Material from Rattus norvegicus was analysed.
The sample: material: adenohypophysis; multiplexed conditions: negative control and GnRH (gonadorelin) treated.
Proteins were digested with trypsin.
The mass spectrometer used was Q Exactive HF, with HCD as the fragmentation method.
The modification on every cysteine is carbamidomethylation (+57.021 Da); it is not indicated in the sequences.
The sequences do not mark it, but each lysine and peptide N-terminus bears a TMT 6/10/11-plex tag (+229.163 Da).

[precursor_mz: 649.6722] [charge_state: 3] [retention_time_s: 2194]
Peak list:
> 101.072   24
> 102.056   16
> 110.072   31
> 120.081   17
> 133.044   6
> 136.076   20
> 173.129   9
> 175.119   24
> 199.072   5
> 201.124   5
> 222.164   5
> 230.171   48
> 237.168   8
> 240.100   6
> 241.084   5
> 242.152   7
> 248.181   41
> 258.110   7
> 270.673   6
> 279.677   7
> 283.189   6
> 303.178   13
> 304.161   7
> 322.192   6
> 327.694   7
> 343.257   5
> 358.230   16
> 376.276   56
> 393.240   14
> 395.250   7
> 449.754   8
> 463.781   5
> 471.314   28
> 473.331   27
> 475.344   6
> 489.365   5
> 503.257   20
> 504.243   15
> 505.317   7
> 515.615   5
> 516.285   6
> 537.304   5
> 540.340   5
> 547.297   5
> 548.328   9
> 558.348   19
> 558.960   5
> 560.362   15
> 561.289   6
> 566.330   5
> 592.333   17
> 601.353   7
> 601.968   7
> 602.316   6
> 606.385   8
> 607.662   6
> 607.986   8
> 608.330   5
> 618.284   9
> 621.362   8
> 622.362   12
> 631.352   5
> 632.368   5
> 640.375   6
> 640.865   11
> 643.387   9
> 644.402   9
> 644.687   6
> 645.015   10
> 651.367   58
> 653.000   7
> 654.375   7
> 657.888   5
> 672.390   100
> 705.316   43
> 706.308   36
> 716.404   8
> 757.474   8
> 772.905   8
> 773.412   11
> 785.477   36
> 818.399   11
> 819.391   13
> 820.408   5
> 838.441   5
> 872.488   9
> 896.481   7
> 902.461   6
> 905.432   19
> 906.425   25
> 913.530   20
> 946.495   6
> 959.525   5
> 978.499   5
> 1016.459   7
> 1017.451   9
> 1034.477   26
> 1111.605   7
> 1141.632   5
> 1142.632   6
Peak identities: 672.390: b4, 230.171: whole tag, 705.316: y6, 785.477: b5, 471.314: b2, 1034.477: y9, 101.072: imm Q, 175.119: y1, 503.257: y4, 913.530: b6, 905.432: y8, 558.348: b3, 358.230: b1, 102.056: imm E, 303.178: y2, 818.399: y7, 1017.451: y9-NH3, 618.284: y5, 757.474: a5, 654.375: b4-H2O, 1111.605: b8-H2O, 1016.459: y9-H2O, 540.340: b3-H2O
Peptide matches:
1. QISNLQQ(+0.98)SISDAEQR | 65%
2. QISNLQQSISDAEQ(+0.98)R | 25%
These differ only in where the modification sits.
Observed mass: 1945.995 Da